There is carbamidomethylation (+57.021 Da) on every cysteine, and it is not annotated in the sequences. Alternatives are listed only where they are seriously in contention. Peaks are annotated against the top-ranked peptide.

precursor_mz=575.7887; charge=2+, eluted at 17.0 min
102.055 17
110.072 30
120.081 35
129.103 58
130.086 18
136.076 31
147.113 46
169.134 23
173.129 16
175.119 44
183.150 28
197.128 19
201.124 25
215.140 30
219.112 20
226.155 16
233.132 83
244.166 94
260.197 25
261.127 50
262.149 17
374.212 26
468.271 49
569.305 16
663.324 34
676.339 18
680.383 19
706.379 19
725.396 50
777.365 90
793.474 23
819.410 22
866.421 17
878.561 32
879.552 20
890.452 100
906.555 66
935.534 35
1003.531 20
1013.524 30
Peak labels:
890.452	y7
777.365	y6
233.132	a2
261.127	b2
175.119	y1
663.324	y5
374.212	b3
1003.531	y8
197.128	b2-CH4SO
262.149	y2
Hits:
- M(ox)LLNCQLSR (confidence 0.99)
Molecular formula: C46H83N15O15S2
Calculated monoisotopic mass: 1149.5634 Da
Share of listed intensity explained: 34%
Backbone bonds with an ion: 6 of 8
Protein match: D-amino acid dehydrogenase (dadA, Q9KTV1)
Protein positions: 93-101
Protein's organism: Vibrio cholerae
Neutral mass: 1149.563 Da
Order not shown by the fragments: C5-L7

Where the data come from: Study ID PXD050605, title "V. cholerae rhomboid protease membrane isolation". Sample origin: Vibrio cholerae O1 biovar El Tor str. N16961. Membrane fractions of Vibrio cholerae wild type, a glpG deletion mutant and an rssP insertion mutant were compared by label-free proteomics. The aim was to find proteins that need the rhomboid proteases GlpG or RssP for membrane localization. Sample conditions: strain: N16961; material: membrane fraction; fraction: gel band 10. The peptides result from digestion with trypsin. Spectra were acquired on Orbitrap Fusion Lumos.